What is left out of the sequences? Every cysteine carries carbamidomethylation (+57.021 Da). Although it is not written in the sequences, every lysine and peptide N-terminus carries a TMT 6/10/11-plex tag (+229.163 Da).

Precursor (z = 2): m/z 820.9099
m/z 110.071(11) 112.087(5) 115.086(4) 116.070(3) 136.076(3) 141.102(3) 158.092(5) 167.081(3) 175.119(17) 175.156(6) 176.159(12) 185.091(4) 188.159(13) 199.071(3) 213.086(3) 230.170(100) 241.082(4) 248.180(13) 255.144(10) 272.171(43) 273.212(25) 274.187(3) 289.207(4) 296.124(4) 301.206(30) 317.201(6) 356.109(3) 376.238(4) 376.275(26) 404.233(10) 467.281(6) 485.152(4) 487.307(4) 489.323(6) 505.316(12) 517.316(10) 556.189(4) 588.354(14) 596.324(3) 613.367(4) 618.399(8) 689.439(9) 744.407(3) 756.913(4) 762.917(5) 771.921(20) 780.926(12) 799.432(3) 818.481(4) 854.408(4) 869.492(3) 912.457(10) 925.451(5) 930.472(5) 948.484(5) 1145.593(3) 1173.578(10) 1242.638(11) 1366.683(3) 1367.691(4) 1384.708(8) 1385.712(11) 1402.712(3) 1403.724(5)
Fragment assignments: 376.28 is y1; 505.32 is y2; 618.40 is y3; 689.44 is y4; 818.48 is y5; 301.21 is b1; 487.31 is y2-H2O; 1145.59 is y8-H3PO4; 1242.64 is y9-H3PO4; 467.28 is b3-H3PO4; 596.32 is b4-H3PO4; 854.41 is b6-H3PO4; 925.45 is b7-H3PO4; 273.21 is a1; 771.92 is parent-H3PO4 2+; 230.17 is cleaved tag
Best candidate: APS(+79.97)EEEALEK
Certainty: firm, 99%
Error: -3.6 ppm
Protein's organism: Homo sapiens
Observed mass: 1639.805 Da
Stretches of unproven order: P2-E5

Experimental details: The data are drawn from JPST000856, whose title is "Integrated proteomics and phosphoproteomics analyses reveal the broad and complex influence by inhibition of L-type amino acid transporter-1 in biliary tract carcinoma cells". Organism(s): Homo sapiens. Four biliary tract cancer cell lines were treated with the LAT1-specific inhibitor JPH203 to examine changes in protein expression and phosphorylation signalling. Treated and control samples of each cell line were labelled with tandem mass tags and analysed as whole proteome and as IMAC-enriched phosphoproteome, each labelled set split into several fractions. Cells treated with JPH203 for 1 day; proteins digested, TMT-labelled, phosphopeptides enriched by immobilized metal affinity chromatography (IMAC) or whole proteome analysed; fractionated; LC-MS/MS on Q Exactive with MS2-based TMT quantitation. Sample conditions: strain: KKU-100; material: biliary tract cancer cells; extract: IMAC phosphopeptide enrichment. Enzyme used for proteolysis: trypsin. Mass spectrometer used: Q Exactive.